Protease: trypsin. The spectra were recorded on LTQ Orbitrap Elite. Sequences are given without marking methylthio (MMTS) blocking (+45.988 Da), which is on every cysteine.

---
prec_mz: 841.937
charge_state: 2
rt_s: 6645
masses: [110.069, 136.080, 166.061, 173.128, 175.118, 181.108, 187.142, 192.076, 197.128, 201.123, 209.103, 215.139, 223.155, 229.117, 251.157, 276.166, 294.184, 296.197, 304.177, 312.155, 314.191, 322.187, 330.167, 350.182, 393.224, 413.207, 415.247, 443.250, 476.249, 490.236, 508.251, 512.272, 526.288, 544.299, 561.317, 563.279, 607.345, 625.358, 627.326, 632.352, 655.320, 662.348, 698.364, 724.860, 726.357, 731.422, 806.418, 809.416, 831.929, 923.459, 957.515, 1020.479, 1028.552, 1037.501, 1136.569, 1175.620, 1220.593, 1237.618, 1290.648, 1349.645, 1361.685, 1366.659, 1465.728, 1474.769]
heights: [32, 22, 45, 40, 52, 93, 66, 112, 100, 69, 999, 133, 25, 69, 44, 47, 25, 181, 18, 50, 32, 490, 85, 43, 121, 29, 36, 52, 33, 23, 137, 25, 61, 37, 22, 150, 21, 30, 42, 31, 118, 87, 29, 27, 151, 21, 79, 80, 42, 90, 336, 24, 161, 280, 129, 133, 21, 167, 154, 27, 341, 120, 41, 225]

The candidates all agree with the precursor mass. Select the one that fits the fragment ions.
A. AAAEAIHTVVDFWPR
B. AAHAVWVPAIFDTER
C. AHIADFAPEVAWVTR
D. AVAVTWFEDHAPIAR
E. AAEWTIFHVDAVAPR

C - AHIADFAPEVAWVTR. Matched b and y ions stand at 2 for A, 2 for B, 18 for C, 2 for D and 2 for E.

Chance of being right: 99%
Annotated peaks: 173.128 [internal-VT-CO] | 175.118 [y1] | 181.108 [a2] | 201.123 [internal-VT] | 209.103 [b2] | 229.117 [internal-EV] | 276.166 [y2] | 304.177 [b3-H2O] | 322.187 [b3] | 393.224 [b4] | 490.236 [b5-H2O] | 508.251 [b5] | 561.317 [y4] | 627.326 [a6] | 632.352 [y5] | 655.320 [b6] | 698.364 [a7] | 726.357 [b7] | 731.422 [y6] | 806.418 [y14++] | 957.515 [y8] | 1028.552 [y9] | 1175.620 [y10] | 1290.648 [y11] | 1361.685 [y12] | 1474.769 [y13]